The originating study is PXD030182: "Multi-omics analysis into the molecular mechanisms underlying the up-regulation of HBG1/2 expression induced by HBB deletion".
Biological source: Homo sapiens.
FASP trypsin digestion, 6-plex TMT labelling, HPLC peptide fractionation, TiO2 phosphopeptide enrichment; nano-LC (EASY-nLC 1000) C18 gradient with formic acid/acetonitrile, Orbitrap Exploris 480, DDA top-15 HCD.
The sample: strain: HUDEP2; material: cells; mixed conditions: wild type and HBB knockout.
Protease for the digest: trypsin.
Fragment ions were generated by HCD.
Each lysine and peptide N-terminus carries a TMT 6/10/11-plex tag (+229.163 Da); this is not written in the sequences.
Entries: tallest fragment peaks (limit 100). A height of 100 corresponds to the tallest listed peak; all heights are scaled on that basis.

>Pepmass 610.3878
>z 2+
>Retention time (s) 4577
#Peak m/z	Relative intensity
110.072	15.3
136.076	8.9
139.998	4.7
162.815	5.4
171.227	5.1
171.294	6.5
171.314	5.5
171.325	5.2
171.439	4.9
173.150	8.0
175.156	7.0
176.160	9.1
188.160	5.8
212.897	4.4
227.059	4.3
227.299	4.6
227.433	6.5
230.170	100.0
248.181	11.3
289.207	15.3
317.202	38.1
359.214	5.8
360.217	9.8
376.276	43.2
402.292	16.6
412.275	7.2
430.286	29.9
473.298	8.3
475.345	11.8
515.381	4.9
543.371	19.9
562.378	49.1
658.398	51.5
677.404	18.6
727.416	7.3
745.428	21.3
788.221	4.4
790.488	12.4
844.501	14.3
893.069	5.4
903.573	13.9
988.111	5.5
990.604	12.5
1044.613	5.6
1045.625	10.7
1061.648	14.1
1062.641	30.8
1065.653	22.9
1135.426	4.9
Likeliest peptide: SLLDSVK
Estimated probability: 99%
PTMs: only the fixed ones | Monoisotopic mass: 1218.7589 Da | Error: +1.7 ppm | Explained intensity: 64% | Cleavages seen: 6 of 6 | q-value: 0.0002 | Protein: Focal adhesion kinase 1 (PTK2, Q05397) | Location: 210-216 | Taxon: Homo sapiens | Neutral mass: 1218.761 Da
Fragment annotation:
  230.170 tag ion
  289.207 a1
  317.202 b1
  376.276 y1
  402.292 a2
  412.275 b2-H2O
  430.286 b2
  475.345 y2
  515.381 a3
  543.371 b3
  562.378 y3
  658.398 b4
  677.404 y4
  727.416 b5-H2O
  745.428 b5
  790.488 y5
  844.501 b6
  903.573 y6